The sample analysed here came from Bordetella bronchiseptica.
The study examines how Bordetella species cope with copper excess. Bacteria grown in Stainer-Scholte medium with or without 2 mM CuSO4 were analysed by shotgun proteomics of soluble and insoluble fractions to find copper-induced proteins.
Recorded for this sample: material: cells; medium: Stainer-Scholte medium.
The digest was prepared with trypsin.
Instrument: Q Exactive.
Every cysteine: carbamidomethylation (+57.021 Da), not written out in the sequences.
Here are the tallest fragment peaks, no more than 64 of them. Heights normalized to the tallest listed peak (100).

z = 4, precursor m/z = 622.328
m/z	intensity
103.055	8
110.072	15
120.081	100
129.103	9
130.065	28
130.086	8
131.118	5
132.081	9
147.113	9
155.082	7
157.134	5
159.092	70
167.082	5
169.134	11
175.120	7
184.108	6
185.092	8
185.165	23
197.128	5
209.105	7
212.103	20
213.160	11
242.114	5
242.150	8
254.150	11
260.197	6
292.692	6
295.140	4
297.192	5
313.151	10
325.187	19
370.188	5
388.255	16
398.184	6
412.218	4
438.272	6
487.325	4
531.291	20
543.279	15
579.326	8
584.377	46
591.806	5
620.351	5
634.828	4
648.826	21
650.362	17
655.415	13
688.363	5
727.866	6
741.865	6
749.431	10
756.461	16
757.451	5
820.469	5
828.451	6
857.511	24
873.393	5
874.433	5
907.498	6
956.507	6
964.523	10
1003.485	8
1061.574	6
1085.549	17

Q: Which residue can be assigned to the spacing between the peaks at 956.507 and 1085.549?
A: Peak-to-peak difference 129.042; matches glutamate (E), residue mass 129.043.

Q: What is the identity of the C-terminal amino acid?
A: Lysine [K].

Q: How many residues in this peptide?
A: 23 residues.

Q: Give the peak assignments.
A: 120.08 Imm-F, 159.09 Imm-W, 584.38 y6, 857.51 y9, 185.17 a2, 648.83 b12 2+, 212.10 int PN, 325.19 int APVG, 1085.55 b10, 388.26 y4, 756.46 y8, 110.07 Imm-H, 543.28 b10 2+, 655.42 y7, 213.16 b2, 169.13 int PV-CO, 254.15 int PVG, 129.10 y1-H2O, 147.11 y1, 130.09 y1-NH3, 242.15 int GAL, 209.11 int AH, 956.51 b9, 260.20 y2, 184.11 int PN-CO, 741.87 b13 2+, 828.45 b8, 292.69 y6 2+, 438.27 int PVGAL, 398.18 int PNW, 197.13 int PV, 620.35 b6, 591.81 b11 2+, 487.33 y5

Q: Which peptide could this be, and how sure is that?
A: IVAHAQHAQEPNWFTTAPVGALK
Probability: 0.99